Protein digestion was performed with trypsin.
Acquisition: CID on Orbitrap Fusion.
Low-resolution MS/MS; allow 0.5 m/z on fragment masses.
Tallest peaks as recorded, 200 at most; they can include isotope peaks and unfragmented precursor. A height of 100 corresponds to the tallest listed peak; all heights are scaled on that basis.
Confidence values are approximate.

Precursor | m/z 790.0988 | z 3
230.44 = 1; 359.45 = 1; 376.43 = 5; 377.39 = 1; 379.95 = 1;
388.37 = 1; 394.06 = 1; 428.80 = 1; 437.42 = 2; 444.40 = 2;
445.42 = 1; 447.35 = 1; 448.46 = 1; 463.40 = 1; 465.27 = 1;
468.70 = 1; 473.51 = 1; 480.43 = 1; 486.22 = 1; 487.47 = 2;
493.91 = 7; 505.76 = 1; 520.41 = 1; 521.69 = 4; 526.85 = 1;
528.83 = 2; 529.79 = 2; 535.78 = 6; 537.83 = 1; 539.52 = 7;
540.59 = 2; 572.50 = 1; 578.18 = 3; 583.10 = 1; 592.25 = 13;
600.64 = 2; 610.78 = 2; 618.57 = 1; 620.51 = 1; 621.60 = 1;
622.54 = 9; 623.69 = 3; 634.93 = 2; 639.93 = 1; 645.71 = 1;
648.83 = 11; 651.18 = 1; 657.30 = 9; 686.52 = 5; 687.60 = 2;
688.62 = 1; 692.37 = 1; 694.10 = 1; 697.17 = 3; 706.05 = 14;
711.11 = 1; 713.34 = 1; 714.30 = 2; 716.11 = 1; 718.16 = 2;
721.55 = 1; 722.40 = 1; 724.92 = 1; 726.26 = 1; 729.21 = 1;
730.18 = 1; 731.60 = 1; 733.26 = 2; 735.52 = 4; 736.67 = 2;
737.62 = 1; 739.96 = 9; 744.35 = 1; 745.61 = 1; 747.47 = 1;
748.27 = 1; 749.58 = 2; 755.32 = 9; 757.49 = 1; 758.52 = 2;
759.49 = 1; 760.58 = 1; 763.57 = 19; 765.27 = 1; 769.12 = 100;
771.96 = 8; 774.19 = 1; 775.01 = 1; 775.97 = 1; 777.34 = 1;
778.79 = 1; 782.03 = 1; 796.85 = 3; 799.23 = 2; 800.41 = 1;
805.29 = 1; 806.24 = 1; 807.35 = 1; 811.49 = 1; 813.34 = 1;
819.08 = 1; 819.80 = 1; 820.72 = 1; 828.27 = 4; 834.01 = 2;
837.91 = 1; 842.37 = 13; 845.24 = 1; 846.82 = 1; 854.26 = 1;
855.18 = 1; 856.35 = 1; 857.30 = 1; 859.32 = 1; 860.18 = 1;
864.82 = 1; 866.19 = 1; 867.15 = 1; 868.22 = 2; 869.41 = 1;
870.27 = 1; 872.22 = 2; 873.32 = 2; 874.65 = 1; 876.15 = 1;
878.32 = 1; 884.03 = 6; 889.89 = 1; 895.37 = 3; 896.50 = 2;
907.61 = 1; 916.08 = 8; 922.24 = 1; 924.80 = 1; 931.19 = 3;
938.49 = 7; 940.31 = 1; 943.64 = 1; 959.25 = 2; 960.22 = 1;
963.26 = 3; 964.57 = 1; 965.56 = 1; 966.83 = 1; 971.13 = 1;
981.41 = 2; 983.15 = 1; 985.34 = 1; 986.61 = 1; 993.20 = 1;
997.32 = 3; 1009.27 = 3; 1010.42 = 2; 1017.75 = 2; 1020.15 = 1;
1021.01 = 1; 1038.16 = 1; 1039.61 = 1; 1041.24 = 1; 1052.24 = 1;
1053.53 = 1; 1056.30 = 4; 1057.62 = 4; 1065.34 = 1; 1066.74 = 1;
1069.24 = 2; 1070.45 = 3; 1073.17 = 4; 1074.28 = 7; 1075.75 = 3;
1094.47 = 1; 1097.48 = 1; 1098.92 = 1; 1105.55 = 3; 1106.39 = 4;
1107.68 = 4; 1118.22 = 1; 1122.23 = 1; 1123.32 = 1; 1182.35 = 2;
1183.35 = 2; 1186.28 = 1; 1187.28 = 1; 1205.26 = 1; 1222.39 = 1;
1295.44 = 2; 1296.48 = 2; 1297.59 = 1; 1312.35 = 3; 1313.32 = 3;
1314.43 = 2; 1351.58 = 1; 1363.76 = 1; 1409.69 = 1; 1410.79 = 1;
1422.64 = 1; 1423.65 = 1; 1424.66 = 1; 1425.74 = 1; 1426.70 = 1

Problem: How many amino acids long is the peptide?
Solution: 16 residues long.

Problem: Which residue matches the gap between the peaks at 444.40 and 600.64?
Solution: Taking the difference yields 156.24, in agreement with arginine (R), residue mass 156.10.

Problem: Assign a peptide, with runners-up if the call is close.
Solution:
  (tmt)-VDREGSPVLLNC(cam)LM(ox)YK(tmt) (0.99)

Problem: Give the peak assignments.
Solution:
mz,ion
376.43,y1
539.52,y2
686.52,y3
963.26,y14++
444.40,b2
600.64,b3
437.42,b6++
592.25,b9++
648.83,b10++
842.37,b13++
997.32,b15++
377.39,y1 isotope
445.42,b2 isotope
540.59,y2 isotope
687.60,y3 isotope

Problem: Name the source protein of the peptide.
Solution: Dolichyl-diphosphooligosaccharide--protein glycosyltransferase subunit STT3A (STT3A, P46977), residues 626 to 641.

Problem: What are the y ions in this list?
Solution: y1, y2, y3 and y14.